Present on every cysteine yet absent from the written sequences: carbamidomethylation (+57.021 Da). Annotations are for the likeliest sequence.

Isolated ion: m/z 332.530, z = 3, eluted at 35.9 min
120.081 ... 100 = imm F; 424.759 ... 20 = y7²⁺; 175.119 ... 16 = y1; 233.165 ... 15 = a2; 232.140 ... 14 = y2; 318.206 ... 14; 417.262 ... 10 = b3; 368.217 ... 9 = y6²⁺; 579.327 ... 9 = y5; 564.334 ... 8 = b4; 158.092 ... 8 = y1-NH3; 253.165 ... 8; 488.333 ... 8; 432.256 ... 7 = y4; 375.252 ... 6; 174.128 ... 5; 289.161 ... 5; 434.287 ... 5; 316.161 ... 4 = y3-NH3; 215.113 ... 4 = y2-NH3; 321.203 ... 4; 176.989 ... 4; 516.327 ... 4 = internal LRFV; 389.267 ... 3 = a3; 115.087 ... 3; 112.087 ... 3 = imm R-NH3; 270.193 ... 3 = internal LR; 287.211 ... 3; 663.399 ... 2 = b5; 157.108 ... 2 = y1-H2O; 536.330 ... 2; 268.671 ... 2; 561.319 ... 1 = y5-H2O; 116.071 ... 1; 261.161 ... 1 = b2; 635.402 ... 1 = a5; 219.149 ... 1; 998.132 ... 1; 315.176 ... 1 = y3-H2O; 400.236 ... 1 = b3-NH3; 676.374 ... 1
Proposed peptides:
  FLRFVTGR	firm, 99%
Matched intensity: 77%
Bond coverage: 7 of 7
Protein: E3 ubiquitin-protein ligase HECTD3 (HECTD3, Q5T447)

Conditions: Origin (species): Homo sapiens. The protein sample was treated with trypsin for digestion. Tandem mass spectra were obtained by HCD.